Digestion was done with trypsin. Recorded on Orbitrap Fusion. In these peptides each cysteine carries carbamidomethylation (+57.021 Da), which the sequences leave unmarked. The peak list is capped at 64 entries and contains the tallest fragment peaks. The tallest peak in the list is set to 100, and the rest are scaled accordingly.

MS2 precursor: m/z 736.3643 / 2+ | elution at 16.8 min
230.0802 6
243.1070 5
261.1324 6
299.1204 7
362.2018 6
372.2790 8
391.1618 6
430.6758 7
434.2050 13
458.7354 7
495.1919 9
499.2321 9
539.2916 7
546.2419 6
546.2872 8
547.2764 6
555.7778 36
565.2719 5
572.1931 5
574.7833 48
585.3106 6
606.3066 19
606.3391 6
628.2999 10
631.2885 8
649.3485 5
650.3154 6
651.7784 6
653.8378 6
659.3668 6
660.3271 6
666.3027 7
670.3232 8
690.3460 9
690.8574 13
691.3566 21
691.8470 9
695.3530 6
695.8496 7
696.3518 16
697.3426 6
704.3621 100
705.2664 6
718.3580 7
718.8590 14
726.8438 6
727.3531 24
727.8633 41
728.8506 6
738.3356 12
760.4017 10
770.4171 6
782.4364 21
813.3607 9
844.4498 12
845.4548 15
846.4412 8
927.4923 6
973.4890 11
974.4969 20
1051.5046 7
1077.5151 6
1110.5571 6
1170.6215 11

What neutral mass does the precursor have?
Mass (neutral) 1470.714 Da, computed as (m/z − 1.00728) × 2.

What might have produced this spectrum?
M[Oxidation]LTHEGQIIEER
How sure: high, 99%
Also possible: none found

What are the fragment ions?
499.2321 = b4, 546.2872 = y4, 547.2764 = y9-NH3^2+, 555.7778 = y9^2+, 606.3066 = y10^2+, 653.8378 = y11-H2O^2+, 659.3668 = y5, 704.3621 = precursor-CH4SO^2+, 727.3531 = precursor-H2O^2+, 727.8633 = precursor-NH3^2+, 770.4171 = y6-NH3, 813.3607 = b7, 844.4498 = y7, 973.4890 = y8, 1110.5571 = y9